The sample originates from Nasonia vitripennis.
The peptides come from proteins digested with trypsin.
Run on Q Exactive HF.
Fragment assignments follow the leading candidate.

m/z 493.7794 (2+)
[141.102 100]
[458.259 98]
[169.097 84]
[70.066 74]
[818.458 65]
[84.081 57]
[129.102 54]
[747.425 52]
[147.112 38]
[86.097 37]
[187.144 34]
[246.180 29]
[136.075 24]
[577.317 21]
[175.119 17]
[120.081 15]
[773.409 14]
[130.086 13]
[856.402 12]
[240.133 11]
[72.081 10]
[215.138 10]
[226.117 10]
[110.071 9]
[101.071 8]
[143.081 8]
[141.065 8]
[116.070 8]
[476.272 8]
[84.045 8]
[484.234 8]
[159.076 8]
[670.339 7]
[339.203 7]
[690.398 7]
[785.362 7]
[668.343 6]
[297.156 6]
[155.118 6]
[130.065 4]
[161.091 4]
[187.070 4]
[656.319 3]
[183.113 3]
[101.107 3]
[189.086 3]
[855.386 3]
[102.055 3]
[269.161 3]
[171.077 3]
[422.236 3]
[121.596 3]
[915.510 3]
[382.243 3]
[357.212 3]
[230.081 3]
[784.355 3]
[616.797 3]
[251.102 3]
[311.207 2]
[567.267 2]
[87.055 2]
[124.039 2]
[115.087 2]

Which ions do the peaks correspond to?
immonium P	70.066
immonium V	72.081
immonium E-H2O	84.045
immonium K-NH3	84.081
immonium L/I	86.097
immonium K	101.107
immonium E	102.055
y1-H2O	129.102
y1-NH3	130.086
a2	141.102
y1	147.112
b2	169.097
int(LT-CO)	187.144
int(LT)	215.138
int(PAG)	226.117
b3	240.133
y2	246.180
a4	269.161
b4	297.156
int(PAGL)	339.203
y3-H2O	357.212
y9²⁺	458.259
y4	476.272
y5	577.317
y6	690.398
y7	747.425
y8	818.458
y9	915.510

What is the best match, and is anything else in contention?
APAGLTTEVK (99%)